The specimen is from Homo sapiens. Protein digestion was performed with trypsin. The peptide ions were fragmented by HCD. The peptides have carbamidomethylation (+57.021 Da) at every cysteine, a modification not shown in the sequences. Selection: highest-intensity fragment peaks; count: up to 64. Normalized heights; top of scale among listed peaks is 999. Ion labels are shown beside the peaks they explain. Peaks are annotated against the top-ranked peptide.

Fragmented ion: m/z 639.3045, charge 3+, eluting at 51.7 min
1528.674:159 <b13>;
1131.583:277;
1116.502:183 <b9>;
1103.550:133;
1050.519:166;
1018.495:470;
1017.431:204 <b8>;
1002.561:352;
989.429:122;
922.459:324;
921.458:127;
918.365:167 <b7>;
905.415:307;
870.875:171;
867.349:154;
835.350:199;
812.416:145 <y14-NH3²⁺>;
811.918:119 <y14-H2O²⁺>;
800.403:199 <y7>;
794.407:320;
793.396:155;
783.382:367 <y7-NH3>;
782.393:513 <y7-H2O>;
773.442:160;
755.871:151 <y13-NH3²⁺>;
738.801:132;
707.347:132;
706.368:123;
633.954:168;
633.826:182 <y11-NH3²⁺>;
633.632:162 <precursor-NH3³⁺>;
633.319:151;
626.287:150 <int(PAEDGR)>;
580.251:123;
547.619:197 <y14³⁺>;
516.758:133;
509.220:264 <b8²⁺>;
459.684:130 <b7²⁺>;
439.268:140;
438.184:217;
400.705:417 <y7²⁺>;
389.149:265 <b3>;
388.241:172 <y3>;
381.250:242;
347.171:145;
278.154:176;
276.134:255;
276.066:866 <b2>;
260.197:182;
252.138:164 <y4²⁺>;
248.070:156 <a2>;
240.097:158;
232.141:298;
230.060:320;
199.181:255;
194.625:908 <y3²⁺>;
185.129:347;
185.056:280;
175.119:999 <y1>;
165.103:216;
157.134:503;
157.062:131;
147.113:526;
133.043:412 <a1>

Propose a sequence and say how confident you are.
CDLEDERVVPAEDGRR (confidence 99%)